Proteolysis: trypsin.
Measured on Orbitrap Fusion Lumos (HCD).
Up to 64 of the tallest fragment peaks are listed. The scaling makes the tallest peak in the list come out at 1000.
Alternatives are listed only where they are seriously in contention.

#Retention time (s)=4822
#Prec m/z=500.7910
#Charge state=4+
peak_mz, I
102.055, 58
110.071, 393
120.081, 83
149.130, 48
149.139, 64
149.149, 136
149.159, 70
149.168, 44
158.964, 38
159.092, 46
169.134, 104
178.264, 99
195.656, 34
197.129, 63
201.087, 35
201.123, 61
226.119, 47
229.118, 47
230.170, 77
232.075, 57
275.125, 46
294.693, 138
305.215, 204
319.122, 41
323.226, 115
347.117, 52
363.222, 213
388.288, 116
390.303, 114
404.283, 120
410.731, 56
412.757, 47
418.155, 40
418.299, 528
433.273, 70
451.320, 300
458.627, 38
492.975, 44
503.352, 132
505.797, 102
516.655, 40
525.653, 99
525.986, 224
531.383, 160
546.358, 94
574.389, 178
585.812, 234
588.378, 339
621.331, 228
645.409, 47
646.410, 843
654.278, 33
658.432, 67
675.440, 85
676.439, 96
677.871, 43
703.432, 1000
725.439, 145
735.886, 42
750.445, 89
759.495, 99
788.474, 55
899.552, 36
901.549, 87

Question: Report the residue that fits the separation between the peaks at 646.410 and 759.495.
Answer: Here the gap is 113.085, a match for leucine or isoleucine (L/I) with its residue mass of 113.084.

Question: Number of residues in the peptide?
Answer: Residues: 11.

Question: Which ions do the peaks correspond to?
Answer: 451.320 is y1, 588.378 is y2, 294.693 is y2^2, 725.439 is y3, 363.222 is y3^2, 412.757 is y4^2, 505.797 is y5^2, 585.812 is y6^2, 621.331 is y7^2, 677.871 is y8^2, 418.299 is b1, 531.383 is b2, 646.410 is b3, 759.495 is b4, 390.303 is a1, 201.123 is int. LD-CO, 229.118 is int. LD, 232.075 is int. AC[+57.0215], 275.125 is int. HH, 319.122 is int. C[+57.0215]W-CO, 347.117 is int. C[+57.0215]W, 418.155 is int. AC[+57.0215]W, 110.071 is immonium H, 159.092 is immonium W, 305.215 is tag ion

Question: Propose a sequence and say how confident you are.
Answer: [+304.2071]-ILDIAC[+57.0215]WVHHK[+304.2071]
Est. probability: 99%
Next best: none in contention

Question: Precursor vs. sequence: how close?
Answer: With a calculated m/z of 500.7903, the error comes to +1.3 ppm.

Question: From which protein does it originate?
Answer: Cathepsin D (Ctsd, P18242), residues 112 to 122.